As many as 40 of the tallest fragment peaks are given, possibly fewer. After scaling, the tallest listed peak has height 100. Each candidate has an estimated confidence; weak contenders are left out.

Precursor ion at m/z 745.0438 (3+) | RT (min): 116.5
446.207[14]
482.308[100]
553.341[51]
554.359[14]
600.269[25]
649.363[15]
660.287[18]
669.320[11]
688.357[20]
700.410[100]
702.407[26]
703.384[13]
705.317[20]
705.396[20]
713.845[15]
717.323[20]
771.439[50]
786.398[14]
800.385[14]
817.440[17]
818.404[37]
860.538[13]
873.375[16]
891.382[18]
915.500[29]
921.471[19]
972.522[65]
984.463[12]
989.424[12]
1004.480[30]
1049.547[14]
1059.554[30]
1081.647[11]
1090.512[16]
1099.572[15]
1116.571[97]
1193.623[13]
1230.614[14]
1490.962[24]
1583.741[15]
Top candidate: DAPASAFGSSLLGSGGSAFAPPLR
P(correct): 99%
Formula: C99H153N27O32; Theoretical neutral mass: 2232.1175 Da; Explained intensity: 58%; Protein match: RelA-associated inhibitor (PPP1R13L, Q8WUF5); Observed mass: 2232.110 Da; Residues whose order the peaks leave open: D1-F7, G16-S17, P21-R24
Peak assignments: y4 = 482.308; y5 = 553.341; b7 = 660.287; y6 = 700.410; b8 = 717.323; y7 = 771.439; b10-H2O = 873.375; b10 = 891.382; y9 = 915.500; y10 = 972.522; b11 = 1004.480; y11 = 1059.554; y12 = 1116.571

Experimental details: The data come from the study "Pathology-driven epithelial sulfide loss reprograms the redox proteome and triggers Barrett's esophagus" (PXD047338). Sample: Homo sapiens. Enzyme used for proteolysis: trypsin. The peptides were measured on timsTOF Pro 2.